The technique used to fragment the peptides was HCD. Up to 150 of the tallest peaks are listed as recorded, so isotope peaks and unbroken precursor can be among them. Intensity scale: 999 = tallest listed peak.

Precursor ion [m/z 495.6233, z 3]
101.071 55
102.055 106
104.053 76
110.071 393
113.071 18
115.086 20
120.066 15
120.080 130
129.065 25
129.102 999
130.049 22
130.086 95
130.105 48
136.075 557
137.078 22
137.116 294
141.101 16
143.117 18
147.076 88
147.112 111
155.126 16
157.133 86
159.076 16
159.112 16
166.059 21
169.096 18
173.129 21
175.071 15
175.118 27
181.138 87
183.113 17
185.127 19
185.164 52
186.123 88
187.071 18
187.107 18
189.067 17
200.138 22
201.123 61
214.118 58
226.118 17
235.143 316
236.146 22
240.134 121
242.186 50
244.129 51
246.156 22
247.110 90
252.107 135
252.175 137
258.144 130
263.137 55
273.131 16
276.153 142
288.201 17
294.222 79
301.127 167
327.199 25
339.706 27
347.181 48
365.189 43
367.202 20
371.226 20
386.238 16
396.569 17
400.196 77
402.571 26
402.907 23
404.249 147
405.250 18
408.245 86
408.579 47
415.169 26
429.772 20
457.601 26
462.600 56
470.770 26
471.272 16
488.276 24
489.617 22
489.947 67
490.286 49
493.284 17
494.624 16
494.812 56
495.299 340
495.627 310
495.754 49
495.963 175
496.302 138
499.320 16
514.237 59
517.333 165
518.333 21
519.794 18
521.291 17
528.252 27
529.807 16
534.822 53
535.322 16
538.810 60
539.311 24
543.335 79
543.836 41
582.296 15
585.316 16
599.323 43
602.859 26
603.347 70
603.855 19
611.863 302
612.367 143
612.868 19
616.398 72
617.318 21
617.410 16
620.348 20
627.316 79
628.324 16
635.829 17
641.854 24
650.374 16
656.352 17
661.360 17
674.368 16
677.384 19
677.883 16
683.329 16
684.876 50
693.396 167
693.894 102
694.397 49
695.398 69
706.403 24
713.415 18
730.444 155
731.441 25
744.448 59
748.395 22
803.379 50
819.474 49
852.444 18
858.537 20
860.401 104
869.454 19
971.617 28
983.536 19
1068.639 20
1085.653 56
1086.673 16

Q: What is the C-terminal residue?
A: Lysine, written K.

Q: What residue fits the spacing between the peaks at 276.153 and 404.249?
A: It works out to 128.096, which fits lysine (K) (residue mass 128.095).

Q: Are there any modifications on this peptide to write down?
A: The answer is no.

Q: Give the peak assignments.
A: 102.055 Imm-E; 110.071 Imm-H; 129.102 y1-H2O; 130.086 y1-NH3; 130.105 y1-H2O isotope; 136.075 Imm-Y; 137.078 Imm-Y isotope; 147.112 y1; 186.123 internal NV-CO; 214.118 internal NV; 235.143 a2; 236.146 a2 isotope; 242.186 internal LK; 252.107 internal HN; 258.144 y2-H2O; 263.137 b2; 273.131 internal YH-CO; 276.153 y2; 301.127 internal YH; 327.199 internal NVI; 365.189 internal HNL; 371.226 internal IKE; 386.238 y3-H2O; 400.196 b3; 404.249 y3; 405.250 y3 isotope; 408.245 y10(3+); 408.579 y10(3+) isotope; 415.169 internal YHN; 429.772 y7(2+); 462.600 y11(3+); 489.617 p-H2O(3+); 489.947 p-NH3(3+); 490.286 p-NH3(3+) isotope; 493.284 internal HNLK; 499.320 y4-H2O; 514.237 b4; 517.333 y4; 518.333 y4 isotope; 528.252 internal YHNL; 534.822 y9-NH3(2+); 535.322 y9-NH3(2+) isotope; 543.335 y9(2+); 543.836 y9(2+) isotope; 599.323 a5; 602.859 y10-H2O(2+); 603.347 y10-NH3(2+); 611.863 y10(2+); 612.367 y10(2+) isotope; 612.868 y10(2+) 2nd isotope; 616.398 y5; 627.316 b5; 628.324 b5 isotope; 661.360 b11-NH3(2+); 684.876 y11-NH3(2+); 693.396 y11(2+); 693.894 y11(2+) isotope; 694.397 y11(2+) 2nd isotope; 713.415 y6-NH3; 730.444 y6; 731.441 y6 isotope; 858.537 y7; 869.454 b7; 971.617 y8; 1068.639 y9-NH3; 1085.653 y9

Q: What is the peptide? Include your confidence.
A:
#1 VYHNLKNVIKEK: 99%